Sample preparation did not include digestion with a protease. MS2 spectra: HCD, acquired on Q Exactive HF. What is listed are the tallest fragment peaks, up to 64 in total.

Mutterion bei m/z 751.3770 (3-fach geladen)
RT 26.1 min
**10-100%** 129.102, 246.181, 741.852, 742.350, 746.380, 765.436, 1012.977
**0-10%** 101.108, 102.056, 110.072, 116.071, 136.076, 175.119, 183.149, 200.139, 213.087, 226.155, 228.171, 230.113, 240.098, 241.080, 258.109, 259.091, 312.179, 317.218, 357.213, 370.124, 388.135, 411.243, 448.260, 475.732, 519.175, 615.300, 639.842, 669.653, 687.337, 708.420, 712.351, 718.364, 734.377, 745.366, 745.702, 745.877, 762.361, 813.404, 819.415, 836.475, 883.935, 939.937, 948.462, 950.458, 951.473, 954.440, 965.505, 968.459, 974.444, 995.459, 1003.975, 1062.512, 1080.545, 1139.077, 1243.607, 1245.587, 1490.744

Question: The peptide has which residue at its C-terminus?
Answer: Valine, V.

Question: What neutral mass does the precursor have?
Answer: 2251.109 Da, where the mass equals 3 times (m/z − 1.00728).

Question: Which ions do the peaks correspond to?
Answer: y2+ (246.181) | y17++ (1012.977) | y13++ M+1 (746.380) | y13++ (745.877) | b17++ (1003.975) | y18++ (1062.512) | y8+ (950.458) | b8+ (974.444) | parent-NH3+++ (745.702) | y3+ (317.218) | y11++ (639.842) | b2+ (228.171) | b6+ (762.361) | internal EEE (388.135) | y14++ (819.415) | y8++ (475.732) | parent-H2O+++ (745.366) | immonium H (110.072) | a1+ (101.108) | y16++ (948.462) | b17-NH3++ (995.459) | b5+ (615.300) | y7+ (813.404) | b3+ (357.213) | y4+ (448.260) | y16-NH3++ (939.937) | a6+ (734.377) | internal EEE-H2O (370.124) | b16++ (968.459) | y15++ (883.935) | y13+ (1490.744) | immonium E (102.056)

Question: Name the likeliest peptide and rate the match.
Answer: KVEEEFPDLSKHNNHMAKV, 0.99
Likely also present: QEYDEAGPSIVHR (2+), giving y1+ (175.119) | b2+ (258.109) | y2+ (312.179) | y3+ (411.243) | y7+ (765.436) | y8+ (836.475) | y10+ (1080.545) | y11+ (1243.607)